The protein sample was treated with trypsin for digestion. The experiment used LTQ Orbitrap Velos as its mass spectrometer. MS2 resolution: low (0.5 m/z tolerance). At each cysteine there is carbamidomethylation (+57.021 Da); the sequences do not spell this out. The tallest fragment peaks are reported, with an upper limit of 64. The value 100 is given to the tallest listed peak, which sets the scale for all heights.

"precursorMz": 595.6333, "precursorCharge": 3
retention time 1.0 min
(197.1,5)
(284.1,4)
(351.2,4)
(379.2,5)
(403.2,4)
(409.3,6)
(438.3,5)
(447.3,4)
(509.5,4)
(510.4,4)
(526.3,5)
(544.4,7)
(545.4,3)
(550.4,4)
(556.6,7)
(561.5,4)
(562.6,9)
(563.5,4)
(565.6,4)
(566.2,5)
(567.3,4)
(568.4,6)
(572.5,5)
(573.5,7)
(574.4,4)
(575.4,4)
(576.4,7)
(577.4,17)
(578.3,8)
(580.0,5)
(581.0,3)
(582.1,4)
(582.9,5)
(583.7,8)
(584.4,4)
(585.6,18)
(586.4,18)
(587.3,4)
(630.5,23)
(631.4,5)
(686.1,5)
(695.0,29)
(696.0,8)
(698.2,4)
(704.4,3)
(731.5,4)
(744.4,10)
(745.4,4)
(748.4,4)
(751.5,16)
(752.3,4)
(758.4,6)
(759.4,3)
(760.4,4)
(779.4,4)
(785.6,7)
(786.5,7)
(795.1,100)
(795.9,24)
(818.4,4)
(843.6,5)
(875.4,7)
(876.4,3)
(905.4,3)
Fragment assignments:
568.4 → y5
731.5 → y6 +Y
818.4 → y7 +S
875.4 → y8 +G
630.5 → y12++
695.0 → y13++ +E
751.5 → y14++ +I
795.1 → y15++ +S
197.1 → b2 +(+26.02)-VA
284.1 → b3 +S
526.3 → b5 +IE
698.2 → b7 +GD
876.4 → y8 13C
Sequence: (+26.02)-VASIEGDVLGSYQHGAR, probability 40% / (+26.02)-VASLEGDVLGSYQHGAR, probability 40%
The I/L forms fit the peaks equally well.